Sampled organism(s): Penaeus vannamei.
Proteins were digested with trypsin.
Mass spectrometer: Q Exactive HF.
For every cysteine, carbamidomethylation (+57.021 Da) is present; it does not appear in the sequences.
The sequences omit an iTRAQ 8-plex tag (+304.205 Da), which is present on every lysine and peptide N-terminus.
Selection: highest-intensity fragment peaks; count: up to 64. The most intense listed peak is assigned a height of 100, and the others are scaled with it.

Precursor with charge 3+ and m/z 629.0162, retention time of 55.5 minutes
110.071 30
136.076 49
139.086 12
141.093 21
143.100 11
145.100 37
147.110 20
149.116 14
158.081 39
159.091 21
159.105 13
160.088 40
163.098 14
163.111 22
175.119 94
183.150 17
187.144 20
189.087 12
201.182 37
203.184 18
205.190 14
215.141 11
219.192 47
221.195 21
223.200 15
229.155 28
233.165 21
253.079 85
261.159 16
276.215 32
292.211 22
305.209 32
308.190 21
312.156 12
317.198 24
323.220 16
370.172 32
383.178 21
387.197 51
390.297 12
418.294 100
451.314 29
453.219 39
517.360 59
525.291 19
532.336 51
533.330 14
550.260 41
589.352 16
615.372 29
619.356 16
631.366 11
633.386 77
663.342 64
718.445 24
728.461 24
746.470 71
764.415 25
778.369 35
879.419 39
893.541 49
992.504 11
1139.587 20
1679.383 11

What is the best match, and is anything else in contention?
INTLFLTDLYPDR [high]

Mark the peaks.
175.119 = y(1) | 387.197 = y(3) | 550.260 = y(4) | 663.342 = y(5) | 778.369 = y(6) | 879.419 = y(7) | 992.504 = y(8) | 418.294 = b(1) | 532.336 = b(2) | 633.386 = b(3) | 746.470 = b(4) | 893.541 = b(5) | 370.172 = y(3)-NH3 | 615.372 = b(3)-H2O | 728.461 = b(4)-H2O | 390.297 = a(1) | 187.144 = TL-CO internal | 215.141 = TL internal | 233.165 = LF-CO internal | 261.159 = LF internal | 136.076 = imm Y

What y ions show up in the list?
y1, y3, y4, y5, y6, y7 and y8.

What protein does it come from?
Septin-type G domain-containing protein (C7M84_002065, A0A3R7MDV7), residues 206 to 218.